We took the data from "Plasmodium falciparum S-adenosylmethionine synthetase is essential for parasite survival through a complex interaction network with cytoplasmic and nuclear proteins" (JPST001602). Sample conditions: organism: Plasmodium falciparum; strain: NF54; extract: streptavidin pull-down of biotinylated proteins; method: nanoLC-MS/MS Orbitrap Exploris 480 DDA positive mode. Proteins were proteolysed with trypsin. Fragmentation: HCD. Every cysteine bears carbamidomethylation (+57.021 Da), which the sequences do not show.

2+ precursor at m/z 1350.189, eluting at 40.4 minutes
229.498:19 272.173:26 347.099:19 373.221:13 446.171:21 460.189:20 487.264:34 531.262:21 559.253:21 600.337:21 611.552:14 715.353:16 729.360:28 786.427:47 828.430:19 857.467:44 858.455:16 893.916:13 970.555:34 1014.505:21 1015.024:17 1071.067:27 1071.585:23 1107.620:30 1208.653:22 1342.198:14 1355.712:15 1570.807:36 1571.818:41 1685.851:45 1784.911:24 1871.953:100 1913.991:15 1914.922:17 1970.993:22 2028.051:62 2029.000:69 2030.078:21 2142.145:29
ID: LGCEVLGVSVDSQFTHLAWINTPR 99%
Backbone bonds with an ion: 18 of 23
Peak identities: 272.173 is y2+; 373.221 is y3+; 446.171 is internal GCEV; 460.189 is b4+; 487.264 is y4+; 531.262 is a5+; 559.253 is b5+; 600.337 is y5+; 729.360 is b7+; 786.427 is y6+; 828.430 is b8+; 857.467 is y7+; 970.555 is y8+; 1014.505 is y18++; 1071.067 is y19++; 1107.620 is y9+; 1208.653 is y10+; 1355.712 is y11+; 1570.807 is y13+; 1571.818 is y13+ isotope; 1685.851 is y14+; 1784.911 is y15+; 1871.953 is y16+; 1970.993 is y17+; 2028.051 is y18+